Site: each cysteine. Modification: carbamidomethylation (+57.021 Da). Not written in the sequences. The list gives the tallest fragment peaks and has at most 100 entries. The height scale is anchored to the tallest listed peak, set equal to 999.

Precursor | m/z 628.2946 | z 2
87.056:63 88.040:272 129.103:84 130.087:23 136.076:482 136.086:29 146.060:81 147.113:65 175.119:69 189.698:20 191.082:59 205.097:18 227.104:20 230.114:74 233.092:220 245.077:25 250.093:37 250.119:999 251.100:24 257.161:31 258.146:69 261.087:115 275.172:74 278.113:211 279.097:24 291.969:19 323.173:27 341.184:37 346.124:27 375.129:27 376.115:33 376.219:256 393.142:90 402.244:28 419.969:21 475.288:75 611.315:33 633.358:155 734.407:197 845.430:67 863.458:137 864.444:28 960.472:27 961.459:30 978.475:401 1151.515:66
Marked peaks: 87.056 a(1), 88.040 imm. D, 129.103 y(1)-H2O, 130.087 y(1)-NH3, 136.076 imm. Y, 147.113 y(1), 230.114 internal TQ, 245.077 internal DE, 250.119 a(2), 257.161 y(2)-H2O, 258.146 y(2)-NH3, 261.087 b(2)-NH3, 275.172 y(2), 278.113 b(2), 279.097 internal YD, 346.124 internal DET, 375.129 b(3)-H2O, 376.115 b(3)-NH3, 376.219 y(3), 393.142 b(3), 475.288 y(4), 633.358 y(6), 734.407 y(7), 845.430 y(8)-H2O, 960.472 y(9)-H2O, 978.475 y(9)
Candidates:
1) NYDETGTVTQK: firm
Modifications: none | Elemental formula: C52H82N14O22 | Theoretical neutral mass: 1254.5728 Da | Precursor mass error: +1.5 ppm | Cleavages seen: 8 of 10 | Protein match: TonB-dependent siderophore receptor (Pden_3029, A1B6G8) | Residues: 456-466 | Neutral mass: 1254.575 Da

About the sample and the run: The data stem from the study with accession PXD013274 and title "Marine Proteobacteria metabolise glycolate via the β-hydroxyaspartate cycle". Taxon: Paracoccus denitrificans PD1222. Recorded for this sample: strain: PD1222; material: cells; time: mid-exponential phase; extract: SDS lysate, tryptic peptides (SP3). The proteins had been digested by trypsin. Data were collected on Q Exactive.